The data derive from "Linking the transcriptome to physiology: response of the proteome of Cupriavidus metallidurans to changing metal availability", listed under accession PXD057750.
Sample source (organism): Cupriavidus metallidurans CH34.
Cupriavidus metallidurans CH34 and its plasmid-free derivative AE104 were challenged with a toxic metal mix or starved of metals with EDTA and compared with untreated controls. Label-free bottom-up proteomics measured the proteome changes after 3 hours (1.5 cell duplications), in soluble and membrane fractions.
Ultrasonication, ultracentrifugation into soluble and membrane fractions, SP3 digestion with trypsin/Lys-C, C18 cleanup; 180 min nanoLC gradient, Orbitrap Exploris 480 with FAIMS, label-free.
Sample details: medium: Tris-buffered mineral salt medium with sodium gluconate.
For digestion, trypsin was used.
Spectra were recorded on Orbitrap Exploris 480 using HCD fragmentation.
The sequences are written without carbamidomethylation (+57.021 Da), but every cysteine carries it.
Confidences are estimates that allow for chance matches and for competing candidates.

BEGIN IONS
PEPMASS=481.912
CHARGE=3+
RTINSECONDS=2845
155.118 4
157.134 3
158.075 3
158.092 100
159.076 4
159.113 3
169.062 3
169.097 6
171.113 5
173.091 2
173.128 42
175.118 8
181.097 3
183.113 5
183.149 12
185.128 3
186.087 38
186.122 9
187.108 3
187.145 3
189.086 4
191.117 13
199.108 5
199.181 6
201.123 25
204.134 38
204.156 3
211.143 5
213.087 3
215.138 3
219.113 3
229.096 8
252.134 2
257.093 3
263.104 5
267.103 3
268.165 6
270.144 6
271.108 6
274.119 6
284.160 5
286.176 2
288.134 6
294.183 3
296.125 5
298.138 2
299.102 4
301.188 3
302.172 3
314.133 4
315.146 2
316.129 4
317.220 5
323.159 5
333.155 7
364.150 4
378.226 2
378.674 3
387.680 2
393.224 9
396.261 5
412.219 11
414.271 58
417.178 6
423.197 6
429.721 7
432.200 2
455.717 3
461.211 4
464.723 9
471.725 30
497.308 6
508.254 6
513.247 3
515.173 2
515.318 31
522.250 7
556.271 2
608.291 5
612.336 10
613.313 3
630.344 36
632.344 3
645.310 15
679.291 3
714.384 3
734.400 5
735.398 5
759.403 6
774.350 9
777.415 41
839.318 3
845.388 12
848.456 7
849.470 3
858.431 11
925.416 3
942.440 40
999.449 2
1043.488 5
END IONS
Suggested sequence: VTSLTPAEHDAFR
Est. probability: 0.99
Close rivals: none in contention
Modified residues: none
Molecular formula: C63H98N18O21
Backbone bonds with an ion: 9 of 12
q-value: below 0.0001
Stretches of unproven order: V1-T2, S3-L4, A11-F12
Peak annotations: 158.09 y1-NH3 | 173.13 a2 | 175.12 y1 | 183.11 b2-H2O | 201.12 b2 | 270.14 b3-H2O | 284.16 int. TSL-H2O | 298.14 int. PAE | 302.17 int. TSL | 323.16 y5++ | 378.67 y6-H2O++ | 387.68 y6++ | 393.22 y3 | 423.20 y7++ | 471.73 y8++ | 508.25 y4 | 513.25 y9-H2O++ | 522.25 y9++ | 645.31 y5 | 774.35 y6 | 845.39 y7 | 925.42 y8-NH3 | 942.44 y8 | 1043.49 y9
Looks chimeric with: NAFNTPIGK (2+), giving 186.09 b2 | 204.13 y2 | 317.22 y3 | 333.16 b3 | 414.27 y4 | 515.32 y5